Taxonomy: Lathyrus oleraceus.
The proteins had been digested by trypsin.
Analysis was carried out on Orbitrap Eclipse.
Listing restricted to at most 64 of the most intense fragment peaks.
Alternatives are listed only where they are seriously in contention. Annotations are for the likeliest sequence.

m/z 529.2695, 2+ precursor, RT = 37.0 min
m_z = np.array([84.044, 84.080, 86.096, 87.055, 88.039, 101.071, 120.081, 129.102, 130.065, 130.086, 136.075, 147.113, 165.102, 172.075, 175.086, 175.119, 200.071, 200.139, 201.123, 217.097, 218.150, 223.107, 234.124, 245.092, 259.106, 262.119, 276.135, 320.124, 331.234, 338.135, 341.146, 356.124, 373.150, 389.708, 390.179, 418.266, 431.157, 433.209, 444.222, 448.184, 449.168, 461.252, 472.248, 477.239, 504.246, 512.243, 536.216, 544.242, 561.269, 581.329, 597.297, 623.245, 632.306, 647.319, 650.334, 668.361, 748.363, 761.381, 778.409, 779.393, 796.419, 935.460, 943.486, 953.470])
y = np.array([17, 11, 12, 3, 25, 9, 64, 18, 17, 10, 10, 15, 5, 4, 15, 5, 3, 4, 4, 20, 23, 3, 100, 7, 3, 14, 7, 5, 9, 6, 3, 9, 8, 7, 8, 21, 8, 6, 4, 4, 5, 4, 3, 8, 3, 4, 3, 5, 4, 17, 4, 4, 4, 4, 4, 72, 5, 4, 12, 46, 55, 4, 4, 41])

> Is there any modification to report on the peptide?
No, nothing to report.

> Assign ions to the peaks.
y1 +K	147.113
y2 +A	218.150
y3 +L	331.234
y4 +S	418.266
y5 +Y	581.329
y6 +S	668.361
y7 +Q	796.419
y8 +F	943.486
y8(2+)	472.248
b2 +NF	262.119
b3 +Q	390.179
y1-18	129.102
y1-17	130.086
y2-18	200.139
y2-17	201.123
y7-18	778.409
y7-17	779.393
y7-18(2+)	389.708
b2-17	245.092
b3-17	373.150
b5-17	623.245
a1	87.055
a2	234.124
internal FQ	276.135
internal SYS-18	320.124
internal SYS	338.135
immonium Q-17	84.044
immonium K-17	84.080
immonium L/I	86.096
immonium Q	101.071
immonium F	120.081
immonium Y	136.075

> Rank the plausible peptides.
NFQSYSLAK
ID confidence: very high